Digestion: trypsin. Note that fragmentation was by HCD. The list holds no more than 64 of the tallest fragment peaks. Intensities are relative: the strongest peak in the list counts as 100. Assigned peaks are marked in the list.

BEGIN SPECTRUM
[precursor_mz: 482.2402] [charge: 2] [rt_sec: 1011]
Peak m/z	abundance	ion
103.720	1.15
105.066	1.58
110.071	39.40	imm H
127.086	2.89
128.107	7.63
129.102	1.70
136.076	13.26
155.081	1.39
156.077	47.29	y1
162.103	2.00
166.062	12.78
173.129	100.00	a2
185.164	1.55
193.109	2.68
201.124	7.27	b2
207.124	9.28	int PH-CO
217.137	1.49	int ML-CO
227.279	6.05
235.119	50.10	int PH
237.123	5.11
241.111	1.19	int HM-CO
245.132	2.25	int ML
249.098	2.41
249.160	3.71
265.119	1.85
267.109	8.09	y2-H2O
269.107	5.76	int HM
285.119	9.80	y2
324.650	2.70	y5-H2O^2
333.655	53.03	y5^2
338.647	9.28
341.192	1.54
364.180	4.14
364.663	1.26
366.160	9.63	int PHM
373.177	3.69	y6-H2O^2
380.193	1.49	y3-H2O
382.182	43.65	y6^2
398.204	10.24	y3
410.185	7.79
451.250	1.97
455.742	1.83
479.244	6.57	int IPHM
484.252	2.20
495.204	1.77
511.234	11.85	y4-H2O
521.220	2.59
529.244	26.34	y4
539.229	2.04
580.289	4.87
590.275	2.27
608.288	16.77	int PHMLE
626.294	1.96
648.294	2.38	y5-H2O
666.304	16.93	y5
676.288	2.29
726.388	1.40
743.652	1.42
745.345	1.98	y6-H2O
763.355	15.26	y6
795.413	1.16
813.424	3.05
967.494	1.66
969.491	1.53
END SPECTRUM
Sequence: SIPHMLEH
Assignment confidence: 0.99
Modified residues: none
Calculated mass: 962.4644 Da
Precursor mass error: +1.5 ppm
Intensity explained: 80%
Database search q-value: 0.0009
Stretches of unproven order: S1-I2